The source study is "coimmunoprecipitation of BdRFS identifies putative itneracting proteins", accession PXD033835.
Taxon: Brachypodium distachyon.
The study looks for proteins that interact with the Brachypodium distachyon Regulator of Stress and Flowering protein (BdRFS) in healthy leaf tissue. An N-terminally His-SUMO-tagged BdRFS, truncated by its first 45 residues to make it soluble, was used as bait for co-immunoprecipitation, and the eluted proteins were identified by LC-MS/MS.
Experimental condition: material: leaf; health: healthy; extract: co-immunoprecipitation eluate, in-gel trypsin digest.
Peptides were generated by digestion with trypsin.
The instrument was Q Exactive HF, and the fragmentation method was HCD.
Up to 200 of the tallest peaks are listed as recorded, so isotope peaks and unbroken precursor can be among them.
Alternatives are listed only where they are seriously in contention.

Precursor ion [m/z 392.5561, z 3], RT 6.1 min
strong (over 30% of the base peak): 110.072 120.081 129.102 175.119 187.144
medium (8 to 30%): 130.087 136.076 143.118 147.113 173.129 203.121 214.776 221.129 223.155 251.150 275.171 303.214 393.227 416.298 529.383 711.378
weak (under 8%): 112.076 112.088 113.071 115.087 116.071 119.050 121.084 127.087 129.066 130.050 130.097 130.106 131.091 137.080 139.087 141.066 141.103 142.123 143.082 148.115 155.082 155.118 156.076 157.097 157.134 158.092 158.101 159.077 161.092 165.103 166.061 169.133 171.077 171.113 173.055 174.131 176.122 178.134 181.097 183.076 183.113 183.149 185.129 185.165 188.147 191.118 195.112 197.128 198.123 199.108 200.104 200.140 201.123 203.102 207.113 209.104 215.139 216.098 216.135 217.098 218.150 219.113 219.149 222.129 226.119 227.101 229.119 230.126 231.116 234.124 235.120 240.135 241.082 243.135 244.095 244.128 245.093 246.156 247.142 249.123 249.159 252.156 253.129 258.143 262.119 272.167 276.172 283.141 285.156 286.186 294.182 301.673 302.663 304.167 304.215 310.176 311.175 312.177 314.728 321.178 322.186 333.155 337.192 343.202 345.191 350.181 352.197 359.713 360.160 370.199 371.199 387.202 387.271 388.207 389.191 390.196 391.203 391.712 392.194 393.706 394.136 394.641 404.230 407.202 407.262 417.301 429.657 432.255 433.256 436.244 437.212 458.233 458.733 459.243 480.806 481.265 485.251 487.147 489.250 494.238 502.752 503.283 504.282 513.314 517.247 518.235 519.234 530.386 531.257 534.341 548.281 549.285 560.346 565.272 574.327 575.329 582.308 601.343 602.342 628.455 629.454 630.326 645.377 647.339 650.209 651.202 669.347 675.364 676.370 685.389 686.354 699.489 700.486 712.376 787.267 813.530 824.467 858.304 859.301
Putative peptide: TLHLHALDGAK [99%]
Chemical formula: C52H86N16O15
Precursor error: +0.5 ppm
Matched intensity: 33%
Cleavages seen: 9 of 10
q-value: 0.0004
Protein match: NAD-dependent epimerase/dehydratase domain-containing protein (LOC100822430, I1HFI1)
Assigned peaks: 147.11 y1, 218.15 y2, 275.17 y3, 390.20 y4, 503.28 y5, 711.38 y7, 824.47 y8, 481.27 y9^2, 321.18 y9^3, 215.14 b2, 352.20 b3, 301.67 b5^2, 337.19 b6^2, 129.10 y1-H2O, 130.09 y1-NH3, 200.14 y2-H2O, 201.12 y2-NH3, 258.14 y3-NH3, 197.13 b2-H2O, 187.14 a2, 244.10 internal DGA, 322.19 internal LHA, 388.21 internal HLH, 437.21 internal HALD, 459.24 internal HLHA, 110.07 H immonium, 131.09 y1-NH3 isotope, 148.12 y1 isotope, 188.15 a2 isotope, 276.17 y3 isotope, 504.28 y5 isotope, 712.38 y7 isotope